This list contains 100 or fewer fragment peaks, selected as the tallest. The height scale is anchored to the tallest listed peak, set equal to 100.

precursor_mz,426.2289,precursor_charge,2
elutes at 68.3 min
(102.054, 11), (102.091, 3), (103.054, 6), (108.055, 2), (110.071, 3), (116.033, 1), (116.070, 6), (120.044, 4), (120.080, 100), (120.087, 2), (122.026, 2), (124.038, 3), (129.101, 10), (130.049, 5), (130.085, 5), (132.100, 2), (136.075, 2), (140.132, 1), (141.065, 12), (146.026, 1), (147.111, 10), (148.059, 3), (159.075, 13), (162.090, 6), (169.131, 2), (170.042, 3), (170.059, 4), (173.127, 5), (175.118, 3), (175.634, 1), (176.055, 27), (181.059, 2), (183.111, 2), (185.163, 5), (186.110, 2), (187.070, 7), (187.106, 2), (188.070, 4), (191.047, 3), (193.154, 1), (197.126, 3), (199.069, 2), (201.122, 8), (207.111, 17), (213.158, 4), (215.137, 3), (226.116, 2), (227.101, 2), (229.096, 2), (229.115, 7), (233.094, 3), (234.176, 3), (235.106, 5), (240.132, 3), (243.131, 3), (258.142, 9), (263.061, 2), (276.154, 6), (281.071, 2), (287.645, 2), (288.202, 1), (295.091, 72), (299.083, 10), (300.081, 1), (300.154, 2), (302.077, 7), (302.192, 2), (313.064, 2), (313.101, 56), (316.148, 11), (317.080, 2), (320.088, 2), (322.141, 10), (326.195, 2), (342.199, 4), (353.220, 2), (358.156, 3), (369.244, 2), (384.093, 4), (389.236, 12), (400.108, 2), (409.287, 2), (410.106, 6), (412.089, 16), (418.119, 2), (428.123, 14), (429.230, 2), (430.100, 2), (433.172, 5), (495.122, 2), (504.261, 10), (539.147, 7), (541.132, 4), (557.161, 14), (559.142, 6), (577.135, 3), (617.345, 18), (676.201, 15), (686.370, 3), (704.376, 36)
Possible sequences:
* FSLDLEK	99%
Mods: none
Formula: C39H62N8O13
Calculated mass: 850.4436 Da
Share of listed intensity explained: 36%
Bond coverage: 6 of 6
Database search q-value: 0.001
Protein match: Sn-glycerol-3-phosphate ABC transporter ATP-binding protein UgpC (ugpC, A0ABX6J7V4)
Position in protein: 350-356
Taxon: Blautia producta
Ion assignments: y1 (147.111), y2 (276.154), y3 (389.236), y4 (504.261), y5 (617.345), y6 (704.376), b2 (235.106), y1-H2O (129.101), y1-NH3 (130.085), y2-H2O (258.142), y6-H2O (686.370), a2 (207.111), internal SLD (316.148), internal LDL (342.199), internal DLE (358.156), internal SLDL (429.230), immonium E (102.054), immonium F (120.080)

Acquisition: Origin (species): Blautia producta ATCC 27340 = DSM 2950. Recorded for this sample: strain: DSM 2950; genome: CP039126; material: cells; time: exponential phase; medium: YCFA; extract: low-molecular-weight fraction, basic depletion (ACN/TEAB). Proteolysis was carried out with trypsin. The spectra were recorded with HCD fragmentation.